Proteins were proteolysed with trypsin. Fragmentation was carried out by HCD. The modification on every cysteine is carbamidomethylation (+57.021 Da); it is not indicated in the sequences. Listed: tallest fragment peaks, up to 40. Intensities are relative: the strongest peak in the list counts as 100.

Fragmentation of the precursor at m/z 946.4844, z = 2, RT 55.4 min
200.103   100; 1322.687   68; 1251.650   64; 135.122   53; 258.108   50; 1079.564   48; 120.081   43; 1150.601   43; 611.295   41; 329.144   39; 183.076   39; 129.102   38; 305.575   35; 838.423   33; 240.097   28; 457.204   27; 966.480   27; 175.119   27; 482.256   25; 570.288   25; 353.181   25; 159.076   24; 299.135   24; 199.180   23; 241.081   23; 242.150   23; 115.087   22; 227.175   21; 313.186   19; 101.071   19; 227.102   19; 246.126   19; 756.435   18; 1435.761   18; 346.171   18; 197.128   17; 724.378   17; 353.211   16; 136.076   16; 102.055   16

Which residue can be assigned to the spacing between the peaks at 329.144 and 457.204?
The gap comes to 128.060. The residue that fits is glutamine (Q), residue mass 128.059.

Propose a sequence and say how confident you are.
AQEQLATALQNLEEAEK[+6.0201] - 99%

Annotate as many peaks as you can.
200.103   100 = b2; 1322.687   68 = y12; 1251.650   64 = y11; 135.122   53 = y1-H2O; 258.108   50 = internal-QE; 1079.564   48 = y9; 120.081   43 = unknown; 1150.601   43 = y10; 611.295   41 = y5; 329.144   39 = b3; 183.076   39 = b2-NH3; 129.102   38 = unknown; 305.575   35 = unknown; 838.423   33 = y7; 240.097   28 = internal-QE-H2O; 457.204   27 = b4; 966.480   27 = y8; 175.119   27 = unknown; 482.256   25 = y4; 570.288   25 = b5; 353.181   25 = unknown; 159.076   24 = unknown; 299.135   24 = unknown; 199.180   23 = unknown; 241.081   23 = unknown; 242.150   23 = internal-QL; 115.087   22 = unknown; 227.175   21 = unknown; 313.186   19 = internal-QLA; 101.071   19 = Imm-Q; 227.102   19 = unknown; 246.126   19 = unknown; 756.435   18 = unknown; 1435.761   18 = y13; 346.171   18 = unknown; 197.128   17 = unknown; 724.378   17 = y6; 353.211   16 = y3; 136.076   16 = unknown; 102.055   16 = Imm-E

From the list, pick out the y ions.
y3, y4, y5, y6, y7, y8, y9, y10, y11, y12 and y13.